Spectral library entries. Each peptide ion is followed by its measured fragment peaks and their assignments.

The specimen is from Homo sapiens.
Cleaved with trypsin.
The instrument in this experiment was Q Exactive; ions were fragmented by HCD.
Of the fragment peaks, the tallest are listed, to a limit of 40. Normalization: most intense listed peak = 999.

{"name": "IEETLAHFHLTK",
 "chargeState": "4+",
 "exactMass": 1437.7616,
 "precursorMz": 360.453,
 "m_z": [102.06, 110.07, 120.08, 129.10, 130.09, 136.08, 147.11, 175.12, 183.15, 187.15, 195.08, 201.13, 209.11, 213.09, 215.14, 231.10, 241.08, 246.18, 247.18, 248.16, 303.17, 342.02, 343.22, 391.72, 393.55, 427.24, 431.24, 459.23, 473.24, 483.78, 498.31, 508.28, 517.34, 534.32, 534.81, 574.36, 605.34, 633.34, 645.38, 853.47],
 "abundance": [198, 245, 999, 452, 225, 90, 577, 387, 85, 279, 130, 185, 137, 145, 273, 116, 116, 649, 118, 236, 794, 169, 119, 333, 84, 391, 117, 155, 108, 148, 98, 236, 122, 172, 88, 497, 990, 105, 211, 88],
 "label": ["E immonium", "H immonium", "F immonium", "y1-H2O", "y1-NH3", "", "y1", "", "", "", "", "", "", "", "a2", "", "", "", "", "y2", "", "", "", "y6++", "", "y7++", "", "", "", "y8++", "y4", "", "", "", "", "", "", "", "y5", "y7"]}
Certainty: high

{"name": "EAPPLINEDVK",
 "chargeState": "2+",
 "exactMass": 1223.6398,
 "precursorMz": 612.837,
 "m_z": [86.10, 110.07, 120.08, 129.10, 130.09, 136.08, 147.11, 175.12, 214.12, 219.15, 225.10, 228.13, 246.18, 247.15, 251.15, 260.20, 388.17, 464.27, 512.79, 529.97, 530.30, 587.81, 588.31, 604.30, 605.33, 629.31, 631.32, 631.82, 660.85, 682.82, 690.41, 717.39, 779.40, 803.49, 804.45, 861.41, 927.53, 960.47, 1174.63, 1175.61],
 "abundance": [922, 670, 731, 585, 326, 405, 638, 137, 118, 741, 126, 114, 467, 385, 124, 140, 189, 208, 999, 139, 132, 167, 201, 132, 300, 134, 120, 148, 128, 183, 159, 154, 456, 181, 129, 223, 359, 130, 195, 263],
 "label": ["L/I immonium", "", "", "y1-H2O", "y1-NH3", "", "y1", "", "", "", "", "", "y2", "", "", "", "", "y8++", "y9++", "", "", "", "", "y5", "", "", "", "", "", "", "", "y6", "", "", "", "", "y8", "", "", ""]}
Certainty: high